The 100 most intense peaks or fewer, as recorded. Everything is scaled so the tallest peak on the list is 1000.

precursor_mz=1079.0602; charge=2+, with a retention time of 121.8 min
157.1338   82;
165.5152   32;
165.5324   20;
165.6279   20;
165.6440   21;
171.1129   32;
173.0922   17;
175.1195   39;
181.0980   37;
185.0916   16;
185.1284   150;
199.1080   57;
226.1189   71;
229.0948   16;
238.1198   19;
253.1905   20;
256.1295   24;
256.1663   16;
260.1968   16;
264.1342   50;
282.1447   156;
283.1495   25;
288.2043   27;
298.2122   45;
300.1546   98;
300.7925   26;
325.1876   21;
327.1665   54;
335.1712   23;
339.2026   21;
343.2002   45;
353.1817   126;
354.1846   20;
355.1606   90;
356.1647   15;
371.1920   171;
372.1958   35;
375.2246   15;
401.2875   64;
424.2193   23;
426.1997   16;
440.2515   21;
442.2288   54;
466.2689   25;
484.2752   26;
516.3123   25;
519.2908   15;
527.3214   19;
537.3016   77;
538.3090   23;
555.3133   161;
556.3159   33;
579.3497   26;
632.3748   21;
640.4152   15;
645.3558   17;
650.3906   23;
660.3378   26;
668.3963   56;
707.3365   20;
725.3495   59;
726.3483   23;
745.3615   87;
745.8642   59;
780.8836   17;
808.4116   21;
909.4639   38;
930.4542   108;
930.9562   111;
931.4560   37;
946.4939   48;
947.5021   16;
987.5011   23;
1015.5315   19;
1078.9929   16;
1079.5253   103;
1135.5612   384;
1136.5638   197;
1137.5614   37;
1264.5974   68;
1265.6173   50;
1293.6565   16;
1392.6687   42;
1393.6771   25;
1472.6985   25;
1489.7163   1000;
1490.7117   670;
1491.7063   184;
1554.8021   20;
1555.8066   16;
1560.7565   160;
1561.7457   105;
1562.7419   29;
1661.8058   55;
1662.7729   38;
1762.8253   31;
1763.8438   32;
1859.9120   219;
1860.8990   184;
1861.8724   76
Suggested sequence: ALIPTTAPQEPETYEDIIR - confident
Modified residues: none | Calculated monoisotopic mass: 2156.1001 Da | Mass error: +2.7 ppm | Matched intensity: 71% | Cleavages seen: 16 of 18 | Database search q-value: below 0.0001 | Neutral mass: 2156.106 Da | Order not shown by the fragments: A1-L2, P11-E12
Explained peaks: 157.1338 a2, 171.1129 internal PT-28, 173.0922 internal TA, 175.1195 y1, 181.0980 internal PT-18, 185.1284 b2, 199.1080 internal PT, 226.1189 internal PQ, 282.1447 internal PTT-18, 283.1495 internal PTT-18 isotope, 288.2043 y2, 298.2122 b3, 300.1546 internal PTT, 355.1606 internal PQE, 356.1647 internal PQE isotope, 371.1920 internal PTTA, 372.1958 internal PTTA isotope, 401.2875 y3, 426.1997 internal APQE, 516.3123 y4, 579.3497 b6-18, 645.3558 y5, 650.3906 b7-18, 668.3963 b7, 745.3615 y12^2+, 745.8642 y12^2+ isotope, 780.8836 y13^2+, 808.4116 y6, 909.4639 y7, 930.4542 y16^2+, 930.9562 y16^2+ isotope, 931.4560 y16^2+ 2nd isotope, 1135.5612 y9, 1136.5638 y9 isotope, 1137.5614 y9 2nd isotope, 1264.5974 y10, 1392.6687 y11, 1393.6771 y11 isotope, 1472.6985 y12-17, 1489.7163 y12, 1490.7117 y12 isotope, 1491.7063 y12 2nd isotope, 1560.7565 y13, 1661.8058 y14, 1762.8253 y15, 1763.8438 y15 isotope, 1859.9120 y16

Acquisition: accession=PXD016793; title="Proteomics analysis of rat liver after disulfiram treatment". The sample was prepared from Rattus norvegicus. Conditions of this sample: strain: Sprague-Dawley; material: liver; treatment: none (standard diet alone); dose: 0 mg/kg body weight; medium: standard diet; time: 12 weeks. Digested with trypsin. Measured on Q Exactive (HCD).